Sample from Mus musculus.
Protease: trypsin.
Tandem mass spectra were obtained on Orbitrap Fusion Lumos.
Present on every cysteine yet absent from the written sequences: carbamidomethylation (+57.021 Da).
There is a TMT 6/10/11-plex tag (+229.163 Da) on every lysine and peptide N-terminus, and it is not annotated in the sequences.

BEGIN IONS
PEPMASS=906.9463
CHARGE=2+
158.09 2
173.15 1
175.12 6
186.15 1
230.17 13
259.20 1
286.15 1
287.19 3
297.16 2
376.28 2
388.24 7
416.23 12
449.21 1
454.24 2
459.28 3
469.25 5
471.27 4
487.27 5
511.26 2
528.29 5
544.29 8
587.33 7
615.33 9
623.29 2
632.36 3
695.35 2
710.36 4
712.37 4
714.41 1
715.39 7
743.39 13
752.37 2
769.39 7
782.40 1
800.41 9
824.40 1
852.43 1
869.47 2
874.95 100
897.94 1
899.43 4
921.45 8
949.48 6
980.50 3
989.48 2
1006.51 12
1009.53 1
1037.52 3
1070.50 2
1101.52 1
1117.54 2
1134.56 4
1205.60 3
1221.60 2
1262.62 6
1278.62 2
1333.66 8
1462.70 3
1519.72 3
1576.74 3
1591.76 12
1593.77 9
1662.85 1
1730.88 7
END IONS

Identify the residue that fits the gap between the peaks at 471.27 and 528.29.
The residue matching the gap of 57.02 is glycine (G), residue mass 57.02.

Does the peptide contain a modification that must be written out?
Yes, this peptide has oxidation on M9.

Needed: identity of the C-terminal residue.
Arginine, R.

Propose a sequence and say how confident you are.
GEAGAQGPM(ox)GPSGPAGAR
Confidence: 0.99

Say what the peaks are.
m/z 874.95: prec-CH4SO²⁺
m/z 743.39: b6
m/z 230.17: whole tag
m/z 1006.51: y12-CH4SO
m/z 416.23: b2
m/z 615.33: b5
m/z 800.41: b7
m/z 544.29: b4
m/z 1333.66: y16-CH4SO
m/z 715.39: a6
m/z 769.39: y9
m/z 388.24: a2
m/z 587.33: a5
m/z 949.48: y11-CH4SO
m/z 175.12: y1
m/z 1262.62: y15-CH4SO
m/z 487.27: b3
m/z 528.29: y6
m/z 712.37: y8
m/z 1134.56: y13-CH4SO
m/z 471.27: y5
m/z 1037.52: b10-CH4SO
m/z 1205.60: y14-CH4SO
m/z 459.28: a3
m/z 980.50: b9-CH4SO
m/z 287.19: b1
m/z 1462.70: y17-CH4SO
m/z 752.37: y9-NH3
m/z 454.24: y5-NH3
m/z 297.16: int(PAGA)
m/z 1278.62: b13-CH4SO
m/z 1221.60: b12-CH4SO
m/z 695.35: y8-NH3
m/z 158.09: y1-NH3
m/z 511.26: y6-NH3
m/z 1070.50: y12
m/z 286.15: y3-NH3
m/z 1101.52: b10
m/z 852.43: y10-CH4SO
m/z 259.20: a1
m/z 782.40: b7-H2O
m/z 897.94: prec-H2O²⁺

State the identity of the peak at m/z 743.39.
Peak m/z 743.39 -> b6: the first 6 residues (GEAGAQ), charge 1+.

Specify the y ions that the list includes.
y1, y5, y6, y8, y9 and y12.